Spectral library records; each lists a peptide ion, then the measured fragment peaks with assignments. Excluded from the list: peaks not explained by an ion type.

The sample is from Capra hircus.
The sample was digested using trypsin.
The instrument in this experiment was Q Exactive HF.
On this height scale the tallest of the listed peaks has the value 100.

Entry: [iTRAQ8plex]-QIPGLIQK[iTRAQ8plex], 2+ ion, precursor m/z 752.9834
101.071 3 immonium Q
155.082 8 int(PG)
242.147 3 int(IQ)
305.211 12 intact tag
405.273 11 a1
433.268 100 b1
451.315 20 y1
518.358 14 a2
546.351 27 b2
561.358 3 y2-H2O
562.347 7 y2-NH3
579.374 7 y2
692.453 8 y3
813.508 9 b5
862.556 4 y5
959.613 23 y6
P(correct): 99%